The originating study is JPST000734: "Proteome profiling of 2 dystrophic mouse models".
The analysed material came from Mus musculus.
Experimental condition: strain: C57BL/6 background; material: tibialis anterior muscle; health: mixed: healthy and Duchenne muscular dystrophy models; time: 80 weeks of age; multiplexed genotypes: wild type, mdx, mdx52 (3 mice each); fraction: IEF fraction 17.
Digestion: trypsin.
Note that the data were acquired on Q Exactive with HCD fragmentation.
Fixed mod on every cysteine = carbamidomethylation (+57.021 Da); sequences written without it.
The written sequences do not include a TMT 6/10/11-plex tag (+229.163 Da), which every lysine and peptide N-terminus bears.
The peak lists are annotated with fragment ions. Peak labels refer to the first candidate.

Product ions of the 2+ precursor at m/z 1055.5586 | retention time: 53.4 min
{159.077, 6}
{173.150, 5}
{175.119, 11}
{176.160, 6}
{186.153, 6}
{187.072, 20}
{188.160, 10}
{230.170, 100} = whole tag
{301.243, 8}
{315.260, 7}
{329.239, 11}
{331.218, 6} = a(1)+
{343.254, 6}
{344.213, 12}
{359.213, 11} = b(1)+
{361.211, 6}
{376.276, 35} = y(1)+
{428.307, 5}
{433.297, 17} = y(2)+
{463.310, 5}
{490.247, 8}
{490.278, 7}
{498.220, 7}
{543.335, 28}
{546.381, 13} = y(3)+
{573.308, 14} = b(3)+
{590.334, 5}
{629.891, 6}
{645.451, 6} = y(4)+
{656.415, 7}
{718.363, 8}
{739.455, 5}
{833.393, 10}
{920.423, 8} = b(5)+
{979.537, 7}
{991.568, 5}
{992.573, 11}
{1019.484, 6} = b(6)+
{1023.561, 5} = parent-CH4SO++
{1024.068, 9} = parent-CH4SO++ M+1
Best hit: EVDW(+31.99)EVEM(+15.99)AVVIGK [0.90]
Modified residues: dioxidation on W4 and oxidation on M8; Precursor mass error: -2.0 ppm; Intensity explained: 49%; Backbone bonds with an ion: 8 of 13; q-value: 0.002; Protein: Oxaloacetate tautomerase Fahd2a, mitochondrial (Fahd2a, Q3TC72); Species: Mus musculus; Precursor neutral mass: 2109.103 Da; Order not fixed by the main ion series: V2-D3, W4-E5, E7-V10